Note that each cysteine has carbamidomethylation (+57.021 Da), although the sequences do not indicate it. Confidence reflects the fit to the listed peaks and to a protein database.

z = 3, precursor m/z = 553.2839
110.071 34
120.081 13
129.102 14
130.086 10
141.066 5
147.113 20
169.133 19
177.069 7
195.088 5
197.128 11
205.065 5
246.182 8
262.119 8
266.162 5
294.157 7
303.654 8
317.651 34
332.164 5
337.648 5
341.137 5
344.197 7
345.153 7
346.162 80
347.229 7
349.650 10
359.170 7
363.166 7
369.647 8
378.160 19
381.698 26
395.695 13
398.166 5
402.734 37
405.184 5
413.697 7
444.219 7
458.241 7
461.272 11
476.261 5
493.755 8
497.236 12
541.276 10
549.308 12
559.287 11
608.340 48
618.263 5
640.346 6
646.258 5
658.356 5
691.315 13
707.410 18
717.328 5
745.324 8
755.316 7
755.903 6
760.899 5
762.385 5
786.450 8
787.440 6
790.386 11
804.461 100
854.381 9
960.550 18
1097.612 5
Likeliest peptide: M[+15.9949]GQEVHGVPVFNTVK
Chance of being right: 0.99
Modified residues: oxidation on M1
Formula: C73H116N20O22S
Calculated mass: 1656.8294 Da
Mass error: +0.3 ppm
Backbone bonds with an ion: 12 of 14
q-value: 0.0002
Explained peaks: y1 at 147.113; y2 at 246.182; y3 at 347.229; y4 at 461.272; y5 at 608.340; y6 at 707.410; y7 at 804.461; y7++ at 402.734; y9 at 960.550; y10 at 1097.612; y10++ at 549.308; y14++ at 755.903; b2 at 205.065; b6++ at 349.650; b7 at 755.316; b7++ at 378.160; b8 at 854.381; y1-H2O at 129.102; y1-NH3 at 130.086; y7-H2O at 786.450; y7-NH3 at 787.440; b2-CH4SO at 141.066; b4-CH4SO at 398.166; b5-CH4SO at 497.236; b6-NH3++ at 341.137; b7-CH4SO at 691.315; b7-NH3++ at 369.647; b8-CH4SO at 790.386; a2 at 177.069; int VP-CO at 169.133; int HG at 195.088; int VP at 197.128; int FN at 262.119; int VHG at 294.157; int PVF at 344.197; int FNT-H2O at 345.153; int FNT at 363.166; int PVFN at 458.241; int PVFNT at 559.287; int PVFNTV at 658.356; immonium H at 110.071; immonium F at 120.081

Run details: The proteins had been digested by trypsin. Instrument: Orbitrap Exploris 480 (fragmentation by HCD).